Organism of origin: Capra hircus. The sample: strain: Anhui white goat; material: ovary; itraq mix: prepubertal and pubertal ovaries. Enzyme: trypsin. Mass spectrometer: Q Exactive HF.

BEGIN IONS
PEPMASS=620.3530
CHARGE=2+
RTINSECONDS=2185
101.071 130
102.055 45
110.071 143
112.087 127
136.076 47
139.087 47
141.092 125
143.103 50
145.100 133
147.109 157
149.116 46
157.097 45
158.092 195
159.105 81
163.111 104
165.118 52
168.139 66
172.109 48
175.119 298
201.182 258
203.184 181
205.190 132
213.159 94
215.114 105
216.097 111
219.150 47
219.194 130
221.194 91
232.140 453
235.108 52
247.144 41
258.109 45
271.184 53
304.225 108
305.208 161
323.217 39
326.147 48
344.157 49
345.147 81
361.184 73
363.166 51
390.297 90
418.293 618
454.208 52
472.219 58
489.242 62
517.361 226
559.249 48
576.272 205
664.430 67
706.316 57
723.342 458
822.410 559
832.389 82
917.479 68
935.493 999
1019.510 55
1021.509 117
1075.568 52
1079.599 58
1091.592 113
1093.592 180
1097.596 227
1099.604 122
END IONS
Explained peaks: [(101.071, "immonium Q"), (102.055, "immonium E"), (112.087, "immonium R-NH3"), (158.092, "y1-NH3"), (175.119, "y1"), (215.114, "y2-NH3"), (216.097, "internal-SQ"), (219.150, "internal-VF-CO"), (232.140, "y2"), (235.108, "internal-FS"), (247.144, "internal-VF"), (258.109, "internal-QE"), (344.157, "y3-NH3"), (361.184, "y3"), (363.166, "internal-FSQ"), (390.297, "a1"), (418.293, "b1"), (472.219, "y4-NH3"), (489.242, "y4"), (517.361, "b2"), (559.249, "y5-NH3"), (576.272, "y5"), (664.430, "b3"), (706.316, "y6-NH3"), (723.342, "y6"), (822.410, "y7")]
Interpretation: [iTRAQ8plex]-LVFSQEGR
Reliability: 0.99
Other candidates: none in contention
Mods: an iTRAQ 8-plex tag on the N-terminus | Elemental formula: C48[13C]7H90N15[15N]O16 | Precursor mass error: -0.9 ppm | Observed mass: 1238.691 Da | Residues whose order the peaks leave open: none